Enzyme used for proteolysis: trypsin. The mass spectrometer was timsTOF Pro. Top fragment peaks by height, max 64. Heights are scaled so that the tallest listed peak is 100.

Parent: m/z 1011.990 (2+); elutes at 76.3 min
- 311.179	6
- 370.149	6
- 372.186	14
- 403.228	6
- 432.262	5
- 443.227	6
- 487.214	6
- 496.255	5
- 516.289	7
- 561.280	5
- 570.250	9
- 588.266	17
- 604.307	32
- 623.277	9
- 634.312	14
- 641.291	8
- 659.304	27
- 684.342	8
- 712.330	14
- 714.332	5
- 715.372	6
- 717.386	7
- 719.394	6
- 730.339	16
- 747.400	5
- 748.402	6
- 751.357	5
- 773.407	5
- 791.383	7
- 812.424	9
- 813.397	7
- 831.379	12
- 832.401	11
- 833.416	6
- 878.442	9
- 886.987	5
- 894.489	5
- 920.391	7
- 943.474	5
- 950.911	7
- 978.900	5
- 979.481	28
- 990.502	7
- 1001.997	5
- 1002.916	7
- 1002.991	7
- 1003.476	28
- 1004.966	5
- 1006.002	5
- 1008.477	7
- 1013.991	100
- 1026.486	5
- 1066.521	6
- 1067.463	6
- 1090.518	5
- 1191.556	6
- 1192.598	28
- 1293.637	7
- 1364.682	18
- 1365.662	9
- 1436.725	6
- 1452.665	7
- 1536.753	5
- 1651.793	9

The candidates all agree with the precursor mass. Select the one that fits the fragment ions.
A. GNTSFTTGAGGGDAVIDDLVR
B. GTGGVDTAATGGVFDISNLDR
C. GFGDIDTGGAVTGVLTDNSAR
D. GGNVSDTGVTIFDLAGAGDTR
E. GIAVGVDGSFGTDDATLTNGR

Option B: GTGGVDTAATGGVFDISNLDR. Ion matches (b and y): 1 for A, 17 for B, 0 for C, 0 for D and 1 for E.

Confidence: firm
Matched peaks: 372.186 is b_5; 403.228 is y_3; 487.214 is b_6; 570.250 is b_7-H2O; 588.266 is b_7; 604.307 is y_5; 641.291 is b_8-H2O; 659.304 is b_8; 712.330 is b_9-H2O; 717.386 is y_6; 730.339 is b_9; 831.379 is b_10; 832.401 is y_7; 979.481 is y_8; 1002.991 is prec-H2O 2+; 1003.476 is prec-NH3 2+; 1026.486 is b_13-H2O; 1191.556 is b_14; 1192.598 is y_11; 1293.637 is y_12; 1364.682 is y_13; 1536.753 is y_15; 1651.793 is y_16